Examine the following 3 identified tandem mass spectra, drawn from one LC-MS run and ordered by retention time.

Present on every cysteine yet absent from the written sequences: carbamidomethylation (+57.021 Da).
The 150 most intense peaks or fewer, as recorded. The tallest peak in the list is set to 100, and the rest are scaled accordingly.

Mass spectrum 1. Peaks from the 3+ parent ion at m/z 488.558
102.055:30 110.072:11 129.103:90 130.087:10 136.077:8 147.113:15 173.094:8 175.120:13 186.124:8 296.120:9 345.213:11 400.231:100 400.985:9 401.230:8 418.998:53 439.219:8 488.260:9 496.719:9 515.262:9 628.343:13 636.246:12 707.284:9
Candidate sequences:
1. TRS[+79.9663]PNAELDPQR: very likely
2. T[+79.9663]RSPNAELDPQR: long shot
The fragments leave the site open.
Explained peaks for the leading candidate:
E immonium 102.055
y1 175.120
y3 400.231
y4 515.262
y5 628.343
b5 636.246
b6 707.284

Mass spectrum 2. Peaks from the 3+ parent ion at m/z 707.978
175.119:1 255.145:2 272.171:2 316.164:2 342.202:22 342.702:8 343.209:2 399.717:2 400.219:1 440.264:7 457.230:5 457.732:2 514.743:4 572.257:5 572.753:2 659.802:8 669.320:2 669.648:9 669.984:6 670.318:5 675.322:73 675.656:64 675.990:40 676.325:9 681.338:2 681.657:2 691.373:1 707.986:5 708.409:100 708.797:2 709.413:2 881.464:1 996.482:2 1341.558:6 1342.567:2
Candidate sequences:
1. RAILNES[+79.9663]DDDDDSRPAPR: very likely
Explained peaks:
y1 175.119
y2-NH3 255.145
y2 272.171
y6^2 342.202
y6^2 M+1 342.702
y7^2 399.717
y7^2 M+1 400.219
y4 440.264
y8^2 457.230
y8^2 M+1 457.732
y9^2 514.743
y10^2 572.257
p-H3PO4^3 675.322
p-H3PO4^3 M+1 675.656
p-H3PO4^3 M+2 675.990
p-H3PO4^3 M+3 676.325
p^3 707.986
b9-H3PO4 996.482
b12-H3PO4 1341.558
b12-H3PO4 M+1 1342.567

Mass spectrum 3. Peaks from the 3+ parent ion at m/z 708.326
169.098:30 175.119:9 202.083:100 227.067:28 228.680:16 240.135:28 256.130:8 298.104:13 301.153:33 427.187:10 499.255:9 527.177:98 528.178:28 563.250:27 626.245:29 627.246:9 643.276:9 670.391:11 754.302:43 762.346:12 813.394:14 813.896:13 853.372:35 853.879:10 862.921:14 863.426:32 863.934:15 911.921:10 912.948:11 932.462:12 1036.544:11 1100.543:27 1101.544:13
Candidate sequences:
1. SNVVEEDDELRS[+79.9663]PTPLSR: very likely
Explained peaks:
y1 175.119
b2 202.083
b3 301.153
y6 670.391
y14-H3PO4^2 813.394
y14-H3PO4^2 M+1 813.896
y14-H2O^2 853.372
y14-H2O^2 M+1 853.879
y15-H3PO4^2 862.921
y15^2 911.921

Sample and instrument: Source organism: Caenorhabditis elegans. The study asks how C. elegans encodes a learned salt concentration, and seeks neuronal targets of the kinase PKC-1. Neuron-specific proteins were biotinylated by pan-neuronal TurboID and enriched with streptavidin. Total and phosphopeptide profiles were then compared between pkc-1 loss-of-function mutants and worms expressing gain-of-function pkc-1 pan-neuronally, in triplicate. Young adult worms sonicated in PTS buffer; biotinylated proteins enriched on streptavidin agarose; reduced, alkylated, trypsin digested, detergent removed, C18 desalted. Conditions of this sample: material: whole animals, neuronal proteins labelled by TurboID; genotype: pan-neuronal pkc-1(A160E) gain of function; pan-neuronal TurboID; time: young adult; extract: streptavidin-enriched proteins, phosphopeptides. Proteolysis was carried out with trypsin. Tandem mass spectra were obtained on Q Exactive HF by means of HCD fragmentation.